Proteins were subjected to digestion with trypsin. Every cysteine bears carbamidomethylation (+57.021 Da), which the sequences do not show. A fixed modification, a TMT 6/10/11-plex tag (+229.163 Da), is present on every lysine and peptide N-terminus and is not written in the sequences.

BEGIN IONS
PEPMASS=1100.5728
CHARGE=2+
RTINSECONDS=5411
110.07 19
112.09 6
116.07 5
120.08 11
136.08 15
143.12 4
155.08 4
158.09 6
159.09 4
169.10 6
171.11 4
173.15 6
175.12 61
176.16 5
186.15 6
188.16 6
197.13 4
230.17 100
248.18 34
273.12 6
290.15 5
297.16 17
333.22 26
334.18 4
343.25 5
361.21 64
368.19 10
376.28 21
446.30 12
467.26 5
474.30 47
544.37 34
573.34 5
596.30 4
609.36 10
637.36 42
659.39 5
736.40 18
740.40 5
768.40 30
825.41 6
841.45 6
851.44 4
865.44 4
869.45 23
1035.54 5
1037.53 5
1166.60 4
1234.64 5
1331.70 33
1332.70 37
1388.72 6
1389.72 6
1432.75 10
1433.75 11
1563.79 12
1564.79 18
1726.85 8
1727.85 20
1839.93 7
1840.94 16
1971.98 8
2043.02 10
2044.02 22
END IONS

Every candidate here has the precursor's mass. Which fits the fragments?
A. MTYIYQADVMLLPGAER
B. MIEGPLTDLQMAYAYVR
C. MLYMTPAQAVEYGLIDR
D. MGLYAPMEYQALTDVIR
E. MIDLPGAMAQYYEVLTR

Answer: C

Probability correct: 99%
What each peak is:
ion	m/z
y1 +R	175.12
y2 +D	290.15
y5 +GLI	573.34
y6 +Y	736.40
y7 +E	865.44
y9 +AV	1035.54
y11 +AQ	1234.64
y12 +P	1331.70
y13 +T	1432.75
y14 +M	1563.79
y15 +Y	1726.85
y16 +L	1839.93
b1 +M	361.21
b2 +L	474.30
b3 +Y	637.36
b4 +M	768.40
b5 +T	869.45
b7 +PA	1037.53
y1-NH3	158.09
y2-NH3	273.12
b5-H2O	851.44
a1	333.22
a2	446.30
a3	609.36
a4	740.40
a5	841.45
internal AV-CO	143.12
internal PA	169.10
internal AV	171.11
internal PAQ	297.16
internal YGL	334.18
internal PAQA	368.19
internal PAQAV	467.26
internal PAQAVE	596.30
immonium R-NH3	112.09
immonium Y	136.08
whole tag	230.17
y12 M+1	1332.70
y13 M+1	1433.75
y14 M+1	1564.79